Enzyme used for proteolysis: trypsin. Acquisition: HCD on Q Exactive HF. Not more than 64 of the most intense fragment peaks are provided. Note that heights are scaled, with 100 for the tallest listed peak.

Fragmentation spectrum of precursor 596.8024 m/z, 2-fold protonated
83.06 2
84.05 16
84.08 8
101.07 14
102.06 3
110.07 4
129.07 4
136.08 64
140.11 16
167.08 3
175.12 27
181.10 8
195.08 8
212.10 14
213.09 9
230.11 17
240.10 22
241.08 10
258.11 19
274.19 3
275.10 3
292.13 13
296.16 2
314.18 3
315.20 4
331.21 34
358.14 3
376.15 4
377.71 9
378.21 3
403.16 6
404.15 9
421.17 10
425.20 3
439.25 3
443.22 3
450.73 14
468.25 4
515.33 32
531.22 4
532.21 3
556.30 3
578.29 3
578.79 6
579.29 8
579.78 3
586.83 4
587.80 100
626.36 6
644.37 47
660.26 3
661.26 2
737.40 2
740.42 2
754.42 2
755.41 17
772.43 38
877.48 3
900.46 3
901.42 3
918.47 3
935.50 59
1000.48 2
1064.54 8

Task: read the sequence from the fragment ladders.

The precursor at m/z 596.8024 with charge 2+ has a neutral mass of 1191.590 Da.

The y series is read from the C-terminus and starts from water plus a proton (19.018):
y1 175.12: +156.10 = R
y2 274.19: +99.07 = V
y3 331.21: +57.02 = G
y 515.33: +184.12 = maybe A + L/I; order not shown
y 644.37: +129.04 = E
y 772.43: +128.06 = Q
y 935.50: +163.07 = Y
y 1064.54: +129.04 = E
Between the last y ion and the whole peptide (MH+): 128.06 = Q

b series from the N-terminal end, starting value H+ (1.007):
b2 258.11: +257.10 = maybe A + W, or E + Q; order not shown
b3 421.17: +163.06 = Y

The steps fix QEYQE[184.12]GVR, where a mass stands for residues that they leave open.

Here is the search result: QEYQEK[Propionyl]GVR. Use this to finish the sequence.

Gap 184.12 -> K[Propionyl] (184.121)
The peptide's calculated mass is 1191.588 Da.

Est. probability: 90%
Peak assignments: y1 (175.12), y2 (274.19), y3 (331.21), y4 (515.33), y5 (644.37), y6 (772.43), y7 (935.50), y7^2 (468.25), y8 (1064.54), b2 (258.11), b3 (421.17), y5-H2O (626.36), y6-H2O (754.42), y6-NH3 (755.41), y6-H2O^2 (377.71), y7-NH3 (918.47), b2-H2O (240.10), b2-NH3 (241.08), b3-H2O (403.16), b3-NH3 (404.15), b4-H2O (531.22), b4-NH3 (532.21), b5-H2O (660.26), b8-H2O (1000.48), a1 (101.07), a2 (230.11), precursor-H2O^2 (587.80), int. YQ (292.13), immonium E-H2O (84.05), immonium E (102.06), immonium Y (136.08)